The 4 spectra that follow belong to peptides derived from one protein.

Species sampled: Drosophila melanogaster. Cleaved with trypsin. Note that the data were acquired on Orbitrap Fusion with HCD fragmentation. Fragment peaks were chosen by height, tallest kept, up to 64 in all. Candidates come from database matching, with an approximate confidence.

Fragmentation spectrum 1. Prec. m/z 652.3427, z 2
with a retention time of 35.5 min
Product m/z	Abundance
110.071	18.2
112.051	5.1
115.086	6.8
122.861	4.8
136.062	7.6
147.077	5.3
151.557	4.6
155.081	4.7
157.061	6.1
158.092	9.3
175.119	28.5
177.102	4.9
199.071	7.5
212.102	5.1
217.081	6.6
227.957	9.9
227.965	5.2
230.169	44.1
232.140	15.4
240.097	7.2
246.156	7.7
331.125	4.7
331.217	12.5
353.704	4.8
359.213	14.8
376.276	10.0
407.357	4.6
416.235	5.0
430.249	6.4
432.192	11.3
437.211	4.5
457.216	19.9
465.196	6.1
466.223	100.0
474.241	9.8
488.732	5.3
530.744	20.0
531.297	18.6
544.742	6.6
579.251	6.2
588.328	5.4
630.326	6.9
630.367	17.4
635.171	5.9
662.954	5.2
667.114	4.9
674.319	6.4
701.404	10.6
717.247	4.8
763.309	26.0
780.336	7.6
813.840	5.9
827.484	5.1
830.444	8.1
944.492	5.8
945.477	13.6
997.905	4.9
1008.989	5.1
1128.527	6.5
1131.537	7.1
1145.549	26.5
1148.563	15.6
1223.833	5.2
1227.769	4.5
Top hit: [TMT6plex]-EATVAENNAR
Chance of being right: 99%
Close rivals: -
Interpreted peaks:
230.17  whole tag
175.12  y1
457.22  y4-NH3
531.30  b3
630.37  b4
359.21  b1
945.48  y9
331.22  a1
701.40  b5
474.24  y4
158.09  y1-NH3
830.44  b6
246.16  y2
430.25  b2
674.32  y6
944.49  b7

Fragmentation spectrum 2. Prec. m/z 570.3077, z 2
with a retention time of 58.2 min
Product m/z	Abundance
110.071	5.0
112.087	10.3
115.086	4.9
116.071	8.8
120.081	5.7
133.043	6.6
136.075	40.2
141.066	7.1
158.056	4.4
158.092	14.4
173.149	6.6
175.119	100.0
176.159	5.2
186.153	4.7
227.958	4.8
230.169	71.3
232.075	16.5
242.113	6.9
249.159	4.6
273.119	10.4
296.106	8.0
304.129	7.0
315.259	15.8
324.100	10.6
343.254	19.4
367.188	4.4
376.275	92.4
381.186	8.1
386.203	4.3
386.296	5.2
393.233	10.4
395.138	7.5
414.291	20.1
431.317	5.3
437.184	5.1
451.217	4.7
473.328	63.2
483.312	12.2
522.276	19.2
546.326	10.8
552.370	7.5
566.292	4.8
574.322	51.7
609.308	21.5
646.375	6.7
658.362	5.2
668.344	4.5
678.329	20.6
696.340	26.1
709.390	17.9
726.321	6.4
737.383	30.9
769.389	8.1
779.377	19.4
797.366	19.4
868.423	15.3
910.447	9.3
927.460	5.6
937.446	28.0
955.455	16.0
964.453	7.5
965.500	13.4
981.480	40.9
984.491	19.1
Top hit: [TMT6plex]-LAC[Carbamidomethyl]YIDR
Chance of being right: 99%
Close rivals: -
Interpreted peaks:
175.12  y1
230.17  whole tag
574.32  b3
136.08  imm. Y
737.38  b4
414.29  b2
343.25  b1
797.37  y6
709.39  a4
315.26  a1
158.09  y1-NH3
965.50  b6
546.33  a3
273.12  y2-NH3
112.09  imm. R-NH3
395.14  internal-AC[Carbamidomethyl]Y
133.04  imm. C(cam)
726.32  y5
386.30  a2
437.18  internal-C[Carbamidomethyl]YI
566.29  y4
386.20  y3-NH3

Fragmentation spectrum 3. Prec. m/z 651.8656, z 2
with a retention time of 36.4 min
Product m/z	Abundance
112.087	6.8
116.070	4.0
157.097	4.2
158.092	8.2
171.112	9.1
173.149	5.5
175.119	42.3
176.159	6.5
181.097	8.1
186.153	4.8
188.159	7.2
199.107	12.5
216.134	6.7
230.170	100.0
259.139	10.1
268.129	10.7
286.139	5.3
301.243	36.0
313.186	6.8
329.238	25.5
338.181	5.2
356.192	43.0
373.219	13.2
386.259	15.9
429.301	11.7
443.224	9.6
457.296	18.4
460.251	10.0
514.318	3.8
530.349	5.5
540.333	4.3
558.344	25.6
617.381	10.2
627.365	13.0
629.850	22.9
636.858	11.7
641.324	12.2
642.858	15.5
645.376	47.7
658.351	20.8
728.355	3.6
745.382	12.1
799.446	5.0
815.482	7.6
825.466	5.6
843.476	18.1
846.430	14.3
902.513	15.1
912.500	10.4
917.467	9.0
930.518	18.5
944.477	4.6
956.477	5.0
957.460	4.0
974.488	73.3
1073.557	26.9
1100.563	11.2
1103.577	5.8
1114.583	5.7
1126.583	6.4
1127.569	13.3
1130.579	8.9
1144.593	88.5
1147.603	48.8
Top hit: [TMT6plex]-VGATSPTSPTR
Chance of being right: 99%
Close rivals: -
Interpreted peaks:
230.17  whole tag
974.49  y10
645.38  b5
356.19  y3-NH3
175.12  y1
301.24  a1
558.34  b4
329.24  b1
658.35  y6
457.30  b3
843.48  b7
386.26  b2
642.86  p-H2O^2
846.43  y8
373.22  y3
627.37  b5-H2O
199.11  internal-PT
641.32  y6-NH3
745.38  y7
429.30  a3
268.13  internal-TSP-H2O
912.50  b8-H2O
617.38  a5
259.14  y2-NH3
460.25  y4
443.22  y4-NH3
171.11  internal-PT-CO
917.47  y9
158.09  y1-NH3
181.10  internal-PT-H2O
815.48  a7
112.09  imm. R-NH3
825.47  b7-H2O
530.35  a4
286.14  internal-TSP
956.48  y10-H2O
540.33  b4-H2O
957.46  y10-NH3
728.36  y7-NH3

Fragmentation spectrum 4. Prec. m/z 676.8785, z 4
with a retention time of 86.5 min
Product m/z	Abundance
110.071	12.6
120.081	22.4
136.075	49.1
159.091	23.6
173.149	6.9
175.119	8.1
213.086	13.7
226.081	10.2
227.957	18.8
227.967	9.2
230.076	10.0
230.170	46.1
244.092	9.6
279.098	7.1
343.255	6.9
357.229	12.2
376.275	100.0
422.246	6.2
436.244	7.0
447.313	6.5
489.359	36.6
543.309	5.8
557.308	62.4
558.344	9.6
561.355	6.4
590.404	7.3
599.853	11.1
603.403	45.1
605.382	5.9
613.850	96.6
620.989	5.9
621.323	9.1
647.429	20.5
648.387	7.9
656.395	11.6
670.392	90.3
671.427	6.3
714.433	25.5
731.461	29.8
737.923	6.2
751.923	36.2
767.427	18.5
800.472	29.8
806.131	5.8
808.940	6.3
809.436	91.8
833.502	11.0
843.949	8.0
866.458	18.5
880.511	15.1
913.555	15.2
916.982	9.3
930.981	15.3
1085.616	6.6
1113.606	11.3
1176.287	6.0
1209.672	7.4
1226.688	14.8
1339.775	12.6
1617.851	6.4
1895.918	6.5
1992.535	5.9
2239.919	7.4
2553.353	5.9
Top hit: [TMT6plex]-INREEIELLYDNEIQNLK[TMT6plex]
Chance of being right: 99%
Close rivals: -
Interpreted peaks:
376.28  y1
613.85  b8^2
809.44  b11^2
670.39  b9^2
557.31  b7^2
136.08  imm. Y
230.17  whole tag
603.40  y3
489.36  y2
751.92  b10^2
731.46  y4
714.43  y4-NH3
866.46  b12^2
930.98  b13^2
1226.69  b8
1339.78  b9
1113.61  b7
226.08  internal-NE-H2O
230.08  internal-DN
244.09  internal-NE
1209.67  b8-NH3
279.10  internal-YD
436.24  b5^2
343.26  b1
1085.62  a7

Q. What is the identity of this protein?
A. Lamin-C (LamC, Q03427).

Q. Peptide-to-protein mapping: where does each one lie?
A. VGATSPTSPTR (30-40), LACYIDR (57-63), EATVAENNAR (141-150), INREEIELLYDNEIQNLK (273-290).

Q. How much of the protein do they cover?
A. 7%, that is 46 of 621 residues.